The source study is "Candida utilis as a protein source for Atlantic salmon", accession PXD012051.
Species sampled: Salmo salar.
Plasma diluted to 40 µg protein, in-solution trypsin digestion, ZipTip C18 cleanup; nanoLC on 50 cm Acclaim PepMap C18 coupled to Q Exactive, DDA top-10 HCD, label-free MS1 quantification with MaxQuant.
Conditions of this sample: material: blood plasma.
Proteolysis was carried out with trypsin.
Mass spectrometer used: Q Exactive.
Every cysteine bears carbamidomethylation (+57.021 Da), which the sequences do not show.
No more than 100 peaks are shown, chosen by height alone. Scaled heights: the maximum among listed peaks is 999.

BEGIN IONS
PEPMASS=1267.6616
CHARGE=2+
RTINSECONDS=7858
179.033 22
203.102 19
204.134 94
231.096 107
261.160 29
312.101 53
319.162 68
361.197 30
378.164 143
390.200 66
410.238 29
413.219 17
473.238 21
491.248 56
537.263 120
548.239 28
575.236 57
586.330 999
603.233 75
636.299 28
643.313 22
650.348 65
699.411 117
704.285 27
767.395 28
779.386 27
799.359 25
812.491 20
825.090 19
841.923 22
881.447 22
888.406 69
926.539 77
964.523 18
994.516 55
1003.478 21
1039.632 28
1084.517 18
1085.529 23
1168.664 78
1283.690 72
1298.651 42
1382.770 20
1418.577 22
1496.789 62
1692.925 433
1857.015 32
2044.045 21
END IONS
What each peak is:
586.330	y(6)
699.411	y(7) +I
812.491	y(8) +L
926.539	y(9) +N
1039.632	y(10) +I
1168.664	y(11) +E
1283.690	y(12) +D
1382.770	y(13) +V
1496.789	y(14) +N
1692.925	y(16) +PV
2044.045	y(19) +STY
231.096	b(2) +TE
378.164	b(3) +F
491.248	b(4) +L
473.238	b(4)-H2O
203.102	a(2)
261.160	FL internal
390.200	EFL internal
410.238	PVNV internal
Shortlist:
1. TEFLSTYPVNVDEINLIPGSLGR	0.99
Modifications: none
Chemical formula: C114H180N28O37
Calculated monoisotopic mass: 2533.3064 Da
Backbone bonds with an ion: 13 of 22
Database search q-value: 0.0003